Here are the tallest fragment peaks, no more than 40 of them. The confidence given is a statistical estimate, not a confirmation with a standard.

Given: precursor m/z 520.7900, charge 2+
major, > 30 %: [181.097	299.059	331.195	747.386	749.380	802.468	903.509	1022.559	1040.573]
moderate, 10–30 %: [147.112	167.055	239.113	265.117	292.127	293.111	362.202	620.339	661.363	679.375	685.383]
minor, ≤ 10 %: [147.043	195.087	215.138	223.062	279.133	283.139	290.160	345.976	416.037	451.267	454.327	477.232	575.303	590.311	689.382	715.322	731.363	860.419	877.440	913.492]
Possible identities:
1) HTLVLDSQK - firm
Modifications: none; Formula: C45H77N13O15; Theoretical neutral mass: 1039.5662 Da; Precursor error: -0.7 ppm; Bond coverage: 7 of 8; Protein: Protein RCC2 (RCC2, Q9P258); Location: 341-349; Organism: Homo sapiens; Observed mass: 1039.565 Da; Cleavage: one end was not made by the enzyme
Annotation: 147.112 y1 +K, 362.202 y3 +SQ, 477.232 y4 +D, 590.311 y5 +L, 689.382 y6 +V, 802.468 y7 +L, 903.509 y8 +T, 239.113 b2 +HT, 451.267 b4 +LV, 679.375 b6 +LD, 661.363 b6-H2O, 877.440 b8-NH3, 1040.573 p

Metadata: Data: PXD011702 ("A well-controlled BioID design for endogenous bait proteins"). Source species: Homo sapiens. The study develops a BioID proximity-labelling design for endogenous p53 in which a T2A-BirA* module is knocked into the TP53 locus and a base editor converts T2A cleavage into a p53-BirA* fusion, giving isogenic control and bait populations. Endogenous-design samples are compared with forced overexpression of p53-BirA* and parental controls by label-free quantification after doxorubicin treatment, in biological triplicate. The digestion used trypsin. Recorded on Q Exactive. These are deconvoluted peaks, so an ion of higher charge, the precursor included, can appear at its 1+ m/z.